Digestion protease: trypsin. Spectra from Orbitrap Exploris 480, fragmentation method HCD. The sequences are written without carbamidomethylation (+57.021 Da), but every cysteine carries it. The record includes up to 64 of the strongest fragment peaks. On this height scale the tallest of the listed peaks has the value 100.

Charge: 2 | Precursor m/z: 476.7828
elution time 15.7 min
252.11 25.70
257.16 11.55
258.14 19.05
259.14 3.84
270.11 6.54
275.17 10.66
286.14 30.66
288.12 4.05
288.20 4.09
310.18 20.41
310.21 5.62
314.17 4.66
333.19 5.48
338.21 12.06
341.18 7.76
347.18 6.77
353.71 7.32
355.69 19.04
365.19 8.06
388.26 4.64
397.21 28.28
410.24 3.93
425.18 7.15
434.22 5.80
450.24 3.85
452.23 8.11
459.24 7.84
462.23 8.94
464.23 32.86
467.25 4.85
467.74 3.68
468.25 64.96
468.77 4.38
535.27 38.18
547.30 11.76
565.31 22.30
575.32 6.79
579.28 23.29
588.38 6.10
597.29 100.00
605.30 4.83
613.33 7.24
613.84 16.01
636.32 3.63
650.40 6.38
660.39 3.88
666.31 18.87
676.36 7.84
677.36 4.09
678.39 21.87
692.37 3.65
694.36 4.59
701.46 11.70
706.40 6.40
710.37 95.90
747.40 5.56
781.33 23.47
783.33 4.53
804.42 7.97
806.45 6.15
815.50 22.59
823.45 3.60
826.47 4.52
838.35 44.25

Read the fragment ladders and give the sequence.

A neutral mass of 951.551 Da follows from the precursor at m/z 476.7828 with charge 2+.

y fragments, read from the C-terminus, starting with one water and one proton (19.018):
y2 275.17: +256.15 = perhaps K + Q (order unknown)
y3 388.26: +113.09 = L/I
y5 588.38: +200.12 = perhaps L/I + S, or T + V (order unknown)
y6 701.46: +113.08 = L/I
y7 815.50: +114.04 = N
Difference between MH+ and the last y ion: 137.06 = H

b series, read from the N-terminus, starting from a proton (1.007):
b2 252.11: +251.10 = perhaps H + N (order unknown)
b3 365.19: +113.08 = L/I
b4 452.23: +87.04 = S
b5 565.31: +113.08 = L/I
b6 678.39: +113.08 = L/I
b7 806.45: +128.06 = Q
The gap from the last b ion to the whole peptide (MH+, less water) is 128.10, which corresponds to K

The matched sequence, HNLSLLQK, has a theoretical mass of 951.550 Da. The mass differences alone cannot distinguish L from I.

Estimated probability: 99%
Annotation:
b2: 252.11
y2-H2O: 257.16
y2-NH3: 258.14
y2: 275.17
b3-H2O: 347.18
b3: 365.19
y3: 388.26
b4-H2O: 434.22
b4: 452.23
b5-H2O: 547.30
b5: 565.31
y5: 588.38
a6: 650.40
b6-H2O: 660.39
b6: 678.39
y6: 701.46
b7: 806.45
y7: 815.50
Probable co-eluting peptide: EIIEASYK (2+), giving y2 310.18, y3 397.21, y4 468.25, y5 597.29, y6 710.37, y7 823.45